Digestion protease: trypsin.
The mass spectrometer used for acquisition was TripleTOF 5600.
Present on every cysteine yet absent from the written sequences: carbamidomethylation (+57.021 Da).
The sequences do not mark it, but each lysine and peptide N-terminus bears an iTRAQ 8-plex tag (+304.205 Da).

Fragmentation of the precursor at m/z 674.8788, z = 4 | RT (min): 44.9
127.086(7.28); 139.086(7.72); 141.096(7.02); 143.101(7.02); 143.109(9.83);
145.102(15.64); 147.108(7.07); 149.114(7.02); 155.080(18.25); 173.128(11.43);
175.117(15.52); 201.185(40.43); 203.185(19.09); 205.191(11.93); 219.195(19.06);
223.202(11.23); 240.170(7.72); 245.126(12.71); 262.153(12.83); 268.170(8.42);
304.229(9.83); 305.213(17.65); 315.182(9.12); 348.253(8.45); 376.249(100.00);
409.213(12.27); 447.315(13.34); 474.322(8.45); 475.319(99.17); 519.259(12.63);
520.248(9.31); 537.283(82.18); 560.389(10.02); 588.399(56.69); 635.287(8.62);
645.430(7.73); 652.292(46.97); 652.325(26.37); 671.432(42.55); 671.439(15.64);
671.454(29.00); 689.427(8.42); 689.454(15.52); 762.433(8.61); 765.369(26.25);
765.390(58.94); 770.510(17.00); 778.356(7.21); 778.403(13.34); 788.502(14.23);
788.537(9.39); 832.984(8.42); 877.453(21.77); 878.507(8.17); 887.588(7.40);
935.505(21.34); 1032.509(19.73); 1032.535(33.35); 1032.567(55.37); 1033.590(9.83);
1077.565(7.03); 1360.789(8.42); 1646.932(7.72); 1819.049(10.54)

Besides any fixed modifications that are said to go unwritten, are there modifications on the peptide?
Nope.

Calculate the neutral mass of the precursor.
First m/z − 1.00728, then × 4: 2695.486 Da.

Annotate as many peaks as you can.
[(175.117, "y1 +R"), (262.153, "y2 +S"), (409.213, "y3 +F"), (537.283, "y4 +Q"), (652.292, "y5 +D"), (765.390, "y6 +L"), (935.505, "y8 +GI"), (1032.535, "y9 +P"), (376.249, "b1 +A"), (475.319, "b2 +V"), (588.399, "b3 +L"), (689.454, "b4 +T"), (887.588, "b6 +VV"), (832.984, "b10++"), (1819.049, "b12 +PG"), (245.126, "y2-NH3"), (519.259, "y4-H2O"), (520.248, "y4-NH3"), (635.287, "y5-NH3"), (671.439, "b4-H2O"), (770.510, "b5-H2O"), (1646.932, "b10-H2O"), (348.253, "a1"), (447.315, "a2"), (127.086, "int(PG-CO)"), (155.080, "int(PG)"), (762.433, "int(VKDD)"), (305.213, "cleaved tag")]

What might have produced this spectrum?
{"AVLTVVKDDDPGILDQFSR": 0.99}

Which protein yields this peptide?
A-kinase anchor protein 2 C-terminal domain-containing protein (PALM2AKAP2, A0ABI7WIE6), residues 901 to 919.

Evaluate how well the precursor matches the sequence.
That is an error of -5.4 ppm, since the calculated m/z is 674.8824.

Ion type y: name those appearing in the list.
y1, y2, y3, y4, y5, y6, y8 and y9.

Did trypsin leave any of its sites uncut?
Missed after K7; count 1.